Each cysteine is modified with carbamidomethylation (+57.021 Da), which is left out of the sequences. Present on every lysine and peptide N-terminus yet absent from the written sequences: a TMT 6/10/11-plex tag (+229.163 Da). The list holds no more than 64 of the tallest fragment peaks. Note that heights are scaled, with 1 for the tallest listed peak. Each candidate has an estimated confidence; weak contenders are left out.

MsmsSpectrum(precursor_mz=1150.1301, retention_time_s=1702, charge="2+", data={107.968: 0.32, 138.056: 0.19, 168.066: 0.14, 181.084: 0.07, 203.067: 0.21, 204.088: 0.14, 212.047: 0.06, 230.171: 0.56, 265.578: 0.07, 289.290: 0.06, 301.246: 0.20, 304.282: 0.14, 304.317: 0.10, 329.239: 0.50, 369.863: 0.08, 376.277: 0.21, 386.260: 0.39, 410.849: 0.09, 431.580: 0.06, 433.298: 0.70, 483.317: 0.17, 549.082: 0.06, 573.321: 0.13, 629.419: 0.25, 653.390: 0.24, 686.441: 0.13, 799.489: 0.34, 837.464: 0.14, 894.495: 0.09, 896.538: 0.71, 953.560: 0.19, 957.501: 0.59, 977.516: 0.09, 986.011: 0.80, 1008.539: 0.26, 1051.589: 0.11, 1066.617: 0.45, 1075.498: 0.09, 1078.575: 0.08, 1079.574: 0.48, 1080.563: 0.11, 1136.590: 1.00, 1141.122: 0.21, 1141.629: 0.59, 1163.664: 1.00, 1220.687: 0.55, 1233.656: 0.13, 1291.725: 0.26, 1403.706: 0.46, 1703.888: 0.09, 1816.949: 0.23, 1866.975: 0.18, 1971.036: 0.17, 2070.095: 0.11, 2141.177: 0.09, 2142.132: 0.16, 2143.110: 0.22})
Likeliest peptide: VGPP[Oxidation]GPSGNAGPP[Oxidation]GPP[Oxidation]GPVGK
Estimated probability: 90%
Next best: n/a
Chemical formula: C96[13C]8H165N25[15N]2O31
Calculated mass: 2298.2374 Da
Mass error: +3.6 ppm
Matched intensity: 81%
Protein: Collagen alpha-1(I) chain (Col1a1, P02454)
Position in protein: 872-892
Species: Rattus norvegicus
Residues whose order the peaks leave open: P6-S7, P18-V19
Matched peaks: 376.277 y1; 433.298 y2; 629.419 y4; 686.441 y5; 799.489 y6; 896.538 y7; 953.560 y8; 1066.617 y9; 1163.664 y10; 1220.687 y11; 1291.725 y12; 1703.888 y17; 1816.949 y18; 957.501 y19++; 1971.036 y20; 986.011 y20++; 329.239 b1; 386.260 b2; 483.317 b3; 653.390 b5; 837.464 b7; 894.495 b8; 1008.539 b9; 1079.574 b10; 1136.590 b11; 1233.656 b12; 1403.706 b14; 1866.975 b19; 977.516 y20-NH3++; 301.246 a1; 1141.122 precursor-H2O++; 1141.629 precursor-NH3++; 230.171 intact tag

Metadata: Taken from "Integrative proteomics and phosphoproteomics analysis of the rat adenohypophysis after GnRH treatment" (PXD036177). The sample originates from Rattus norvegicus. Experimental condition: material: adenohypophysis; multiplexed conditions: negative control and GnRH (gonadorelin) treated. The protease used was trypsin. Spectra were acquired by HCD fragmentation; the instrument was Q Exactive HF.